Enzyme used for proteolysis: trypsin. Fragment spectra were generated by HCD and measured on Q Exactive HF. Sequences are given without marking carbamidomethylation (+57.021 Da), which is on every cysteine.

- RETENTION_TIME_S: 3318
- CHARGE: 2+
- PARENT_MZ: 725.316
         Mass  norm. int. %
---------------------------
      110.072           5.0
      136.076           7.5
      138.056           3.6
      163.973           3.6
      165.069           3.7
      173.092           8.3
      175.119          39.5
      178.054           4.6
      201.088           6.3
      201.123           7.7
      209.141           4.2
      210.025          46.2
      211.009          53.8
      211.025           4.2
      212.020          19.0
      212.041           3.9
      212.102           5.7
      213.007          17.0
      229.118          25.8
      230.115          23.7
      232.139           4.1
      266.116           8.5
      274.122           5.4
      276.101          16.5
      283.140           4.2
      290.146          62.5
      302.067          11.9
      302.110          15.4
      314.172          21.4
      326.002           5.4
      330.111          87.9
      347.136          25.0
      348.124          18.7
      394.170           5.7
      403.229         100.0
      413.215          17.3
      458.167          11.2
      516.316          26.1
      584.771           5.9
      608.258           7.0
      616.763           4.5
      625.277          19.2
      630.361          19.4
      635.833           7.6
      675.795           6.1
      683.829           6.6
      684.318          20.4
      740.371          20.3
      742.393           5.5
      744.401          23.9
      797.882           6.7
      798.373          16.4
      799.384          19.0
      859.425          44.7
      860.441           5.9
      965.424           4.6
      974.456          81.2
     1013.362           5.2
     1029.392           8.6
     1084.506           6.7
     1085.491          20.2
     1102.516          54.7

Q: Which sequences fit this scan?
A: EAM[Oxidation]QDDNNILDR
Posterior probability: 99%
Competing matches: nothing close

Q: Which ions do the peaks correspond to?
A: 175.119 y1 | 290.146 y2 | 403.229 y3 | 516.316 y4 | 630.361 y5 | 744.401 y6 | 859.425 y7 | 974.456 y8 | 1102.516 y9 | 625.277 y10^2+ | 201.088 b2 | 348.124 b3 | 1084.506 y9-18 | 1085.491 y9-17 | 616.763 y10-17^2+ | 330.111 b3-18 | 458.167 b4-18 | 1029.392 b9-18 | 173.092 a2 | 201.123 int. LD-28 | 229.118 int. LD | 276.101 int. M[Oxidation]Q

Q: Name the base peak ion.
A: m/z 403.229 corresponds to y3, i.e. the last 3 residues (LDR), charge 1+.

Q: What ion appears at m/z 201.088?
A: The signal at m/z 201.088 corresponds to b2, namely the first 2 residues (EA), charge 1+.

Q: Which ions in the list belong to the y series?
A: y1, y2, y3, y4, y5, y6, y7, y8, y9 and y10.